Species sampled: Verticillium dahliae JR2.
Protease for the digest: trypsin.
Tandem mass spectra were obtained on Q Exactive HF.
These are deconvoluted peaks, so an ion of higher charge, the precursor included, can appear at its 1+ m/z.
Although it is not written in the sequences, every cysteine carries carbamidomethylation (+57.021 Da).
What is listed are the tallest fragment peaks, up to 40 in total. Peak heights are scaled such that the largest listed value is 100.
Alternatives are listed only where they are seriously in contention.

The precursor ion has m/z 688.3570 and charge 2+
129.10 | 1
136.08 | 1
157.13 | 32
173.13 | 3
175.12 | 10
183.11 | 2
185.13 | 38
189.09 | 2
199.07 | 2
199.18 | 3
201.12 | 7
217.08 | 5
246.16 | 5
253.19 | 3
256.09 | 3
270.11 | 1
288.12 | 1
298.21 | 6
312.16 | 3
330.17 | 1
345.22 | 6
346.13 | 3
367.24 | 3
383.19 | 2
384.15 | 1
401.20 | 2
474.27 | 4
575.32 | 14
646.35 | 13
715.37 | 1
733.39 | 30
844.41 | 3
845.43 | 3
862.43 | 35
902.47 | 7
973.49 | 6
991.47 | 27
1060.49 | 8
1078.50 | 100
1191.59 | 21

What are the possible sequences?
ALISEESATEVAR
Estimated probability: 99%

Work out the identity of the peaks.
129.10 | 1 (?)
136.08 | 1 (?)
157.13 | 32 (a2)
173.13 | 3 (int. IS-CO)
175.12 | 10 (y1)
183.11 | 2 (int. IS-H2O)
185.13 | 38 (b2)
189.09 | 2 (int. SE-CO)
199.07 | 2 (int. SE-H2O)
199.18 | 3 (?)
201.12 | 7 (int. IS)
217.08 | 5 (int. SE)
246.16 | 5 (y2)
253.19 | 3 (?)
256.09 | 3 (?)
270.11 | 1 (int. ESA-H2O)
288.12 | 1 (int. ESA)
298.21 | 6 (b3)
312.16 | 3 (int. ISE-H2O)
330.17 | 1 (int. ISE)
345.22 | 6 (y3)
346.13 | 3 (int. SEE)
367.24 | 3 (b4-H2O)
383.19 | 2 (?)
384.15 | 1 (?)
401.20 | 2 (int. ATEV)
474.27 | 4 (y4)
575.32 | 14 (y5)
646.35 | 13 (y6)
715.37 | 1 (y7-H2O)
733.39 | 30 (y7)
844.41 | 3 (y8-H2O)
845.43 | 3 (?)
862.43 | 35 (y8)
902.47 | 7 (?)
973.49 | 6 (?)
991.47 | 27 (y9)
1060.49 | 8 (y10-H2O)
1078.50 | 100 (y10)
1191.59 | 21 (y11)

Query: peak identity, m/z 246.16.
What appears at m/z 246.16 is y2, namely the last 2 residues (AR), charge 1+.

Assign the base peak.
What appears at m/z 1078.50 is y10, namely the last 10 residues (SEESATEVAR), charge 1+.